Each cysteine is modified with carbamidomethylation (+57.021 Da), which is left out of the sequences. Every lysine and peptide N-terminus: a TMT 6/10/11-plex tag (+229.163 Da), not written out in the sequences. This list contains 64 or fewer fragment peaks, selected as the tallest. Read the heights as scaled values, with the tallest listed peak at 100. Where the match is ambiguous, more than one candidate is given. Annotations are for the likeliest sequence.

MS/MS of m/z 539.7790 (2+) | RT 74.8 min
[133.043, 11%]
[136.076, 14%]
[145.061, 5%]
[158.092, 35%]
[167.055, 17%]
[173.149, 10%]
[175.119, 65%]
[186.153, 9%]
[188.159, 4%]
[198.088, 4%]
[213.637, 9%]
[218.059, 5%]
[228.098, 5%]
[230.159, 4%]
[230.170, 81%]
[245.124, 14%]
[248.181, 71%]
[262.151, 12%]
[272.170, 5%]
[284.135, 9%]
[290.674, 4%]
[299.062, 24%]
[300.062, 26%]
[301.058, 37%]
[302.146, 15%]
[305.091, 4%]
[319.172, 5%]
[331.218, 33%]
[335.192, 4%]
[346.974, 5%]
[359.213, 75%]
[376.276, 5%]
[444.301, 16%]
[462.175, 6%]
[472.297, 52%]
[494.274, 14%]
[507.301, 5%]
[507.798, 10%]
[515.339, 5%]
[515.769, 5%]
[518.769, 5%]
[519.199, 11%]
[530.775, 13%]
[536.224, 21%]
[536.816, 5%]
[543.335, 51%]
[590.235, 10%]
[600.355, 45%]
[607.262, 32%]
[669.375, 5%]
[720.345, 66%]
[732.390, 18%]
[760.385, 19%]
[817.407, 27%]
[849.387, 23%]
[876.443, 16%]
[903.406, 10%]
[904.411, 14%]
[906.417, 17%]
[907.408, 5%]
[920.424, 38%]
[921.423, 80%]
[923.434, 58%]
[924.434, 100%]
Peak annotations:
* 133.043 = immonium C(cam)
* 145.061 = int GS
* 158.092 = y(1)-NH3+
* 175.119 = y(1)+
* 218.059 = int GC
* 230.170 = cleaved tag
* 245.124 = y(2)-NH3+
* 262.151 = y(2)+
* 302.146 = y(3)-NH3+
* 305.091 = int CGS
* 319.172 = y(3)+
* 331.218 = a(1)+
* 359.213 = b(1)+
* 444.301 = a(2)+
* 462.175 = y(4)-NH3+
* 472.297 = b(2)+
* 515.339 = a(3)+
* 519.199 = y(5)-NH3+
* 530.775 = parent-H2O++
* 536.224 = y(5)+
* 543.335 = b(3)+
* 590.235 = y(6)-NH3+
* 600.355 = b(4)+
* 607.262 = y(6)+
* 720.345 = y(7)+
* 732.390 = a(5)+
* 760.385 = b(5)+
* 817.407 = b(6)+
Leading candidate: ELAGCGSR, high
PTMs: only the fixed ones | Formula: C40[13C]4H76N13[15N]O15S | Calculated monoisotopic mass: 1077.5440 Da | Mass error: -0.5 ppm | Cleavages seen: 7 of 7 | Source protein: NAD kinase 2, mitochondrial (NADK2, Q4G0N4) | Location: 54-61 | Species: Homo sapiens | Measured neutral mass: 1077.543 Da | Stretches of unproven order: none

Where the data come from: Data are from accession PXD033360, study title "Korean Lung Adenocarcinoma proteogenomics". Sample origin: Homo sapiens. Recorded for this sample: material: lung tissue; clinical group: never-smoker lung adenocarcinoma without EGFR or ALK alteration; extract: tryptic peptides, high-pH reversed-phase fraction, global proteome; fraction: 2. Digested with trypsin. Precursors were fragmented using HCD; instrument: Q Exactive.